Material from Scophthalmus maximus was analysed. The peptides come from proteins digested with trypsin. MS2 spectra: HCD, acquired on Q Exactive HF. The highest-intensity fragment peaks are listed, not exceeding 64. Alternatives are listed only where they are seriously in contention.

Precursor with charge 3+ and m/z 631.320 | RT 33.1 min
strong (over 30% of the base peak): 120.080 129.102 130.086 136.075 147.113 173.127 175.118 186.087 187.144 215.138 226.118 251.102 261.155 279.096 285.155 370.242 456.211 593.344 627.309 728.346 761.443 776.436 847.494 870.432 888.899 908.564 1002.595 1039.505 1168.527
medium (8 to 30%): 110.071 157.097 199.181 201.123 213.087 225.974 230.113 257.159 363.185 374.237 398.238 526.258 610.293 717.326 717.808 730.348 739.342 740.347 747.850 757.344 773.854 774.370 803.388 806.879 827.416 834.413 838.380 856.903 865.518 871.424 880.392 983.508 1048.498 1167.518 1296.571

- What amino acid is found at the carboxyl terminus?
  Arginine, symbol R.

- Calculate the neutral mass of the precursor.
  1890.938 Da. Working: subtract the proton mass 1.00728 from the m/z, then multiply by 3.

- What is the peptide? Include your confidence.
  1. GGAVLPTQEPDVTTTYSR 0.99

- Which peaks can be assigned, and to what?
  immonium Y 136.08; y1 175.12; b3 186.09; a4 257.16; b4 285.16; a5 370.24; b5 398.24; y4 526.26; y5-NH3 610.29; y5 627.31; y6 728.35; y13-NH3^2+ 739.34; y13^2+ 747.85; y7 827.42; y9 1039.51; b11-NH3 1048.50; y10 1168.53

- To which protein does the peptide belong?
  alpha-glucosidase (si, A0A8D3C296), residues 779 to 796; number of other genes with the same peptide: 1.

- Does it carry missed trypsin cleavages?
  Count: 0.

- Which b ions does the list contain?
  b3, b4 and b5.

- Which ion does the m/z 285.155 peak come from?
  Ion b4 is the peak at m/z 285.155: the first 4 residues (GGAV), charge 1+.